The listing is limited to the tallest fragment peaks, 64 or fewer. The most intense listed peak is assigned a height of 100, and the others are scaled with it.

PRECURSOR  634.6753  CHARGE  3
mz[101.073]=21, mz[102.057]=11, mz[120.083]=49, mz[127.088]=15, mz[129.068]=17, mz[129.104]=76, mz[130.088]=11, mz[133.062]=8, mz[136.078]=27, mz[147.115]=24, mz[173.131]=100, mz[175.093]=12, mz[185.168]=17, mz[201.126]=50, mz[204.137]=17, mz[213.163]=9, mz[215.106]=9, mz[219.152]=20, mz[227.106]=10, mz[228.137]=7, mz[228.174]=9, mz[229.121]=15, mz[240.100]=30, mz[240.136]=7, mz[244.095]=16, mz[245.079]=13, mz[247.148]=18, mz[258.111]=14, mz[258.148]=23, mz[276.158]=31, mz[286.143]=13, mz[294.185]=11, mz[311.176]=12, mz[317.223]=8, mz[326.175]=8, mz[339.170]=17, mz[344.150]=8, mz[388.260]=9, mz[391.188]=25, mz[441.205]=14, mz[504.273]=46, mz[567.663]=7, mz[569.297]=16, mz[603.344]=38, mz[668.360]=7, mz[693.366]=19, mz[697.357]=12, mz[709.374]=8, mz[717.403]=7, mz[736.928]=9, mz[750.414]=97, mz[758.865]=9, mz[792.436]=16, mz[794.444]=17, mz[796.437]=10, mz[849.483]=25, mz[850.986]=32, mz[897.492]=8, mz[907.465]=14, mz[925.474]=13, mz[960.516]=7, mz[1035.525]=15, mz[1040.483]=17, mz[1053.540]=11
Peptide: EQVKPEVDQVFVLDEK
Probability: 99%
Explained intensity: 68%; Backbone bonds with an ion: 10 of 15; Protein match: Pseudouridine synthase (RAK27_15470, A0AAW9K751); Neutral mass: 1901.004 Da
Fragment ions: 147.115: y_1+, 276.158: y_2+, 391.188: y_3+, 504.273: y_4+, 603.344: y_5+, 750.414: y_6+, 849.483: y_7+, 709.374: y_12++, 258.111: b_2+, 925.474: b_8+, 1053.540: b_9+, 129.104: y_1-H2O+, 130.088: y_1-NH3+, 258.148: y_2-H2O+, 960.516: y_8-NH3+, 240.100: b_2-H2O+, 339.170: b_3-H2O+, 693.366: b_6-H2O+, 792.436: b_7-H2O+, 907.465: b_8-H2O+, 1035.525: b_9-H2O+, 102.057: a_1+, 185.168: int. VL-CO, 201.126: int. EV-CO, 213.163: int. VL, 215.106: int. VD, 219.152: int. VF-CO, 227.106: int. PE, 228.137: int. QV, 228.174: int. VK, 229.121: int. EV, 244.095: int. DQ, 245.079: int. DE, 247.148: int. VF, 326.175: int. PEV, 344.150: int. EVD, 441.205: int. PEVD, 101.073: Q immonium, 120.083: F immonium

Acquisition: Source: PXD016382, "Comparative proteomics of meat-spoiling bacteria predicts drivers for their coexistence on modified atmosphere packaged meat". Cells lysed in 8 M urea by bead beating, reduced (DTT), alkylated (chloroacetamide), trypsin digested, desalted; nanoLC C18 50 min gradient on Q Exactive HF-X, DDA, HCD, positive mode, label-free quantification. Sample conditions: material: bacterial cells; medium: meat simulation medium; time: exponential growth phase. Enzymatic digestion was performed using trypsin. Measured on Q Exactive HF-X (HCD).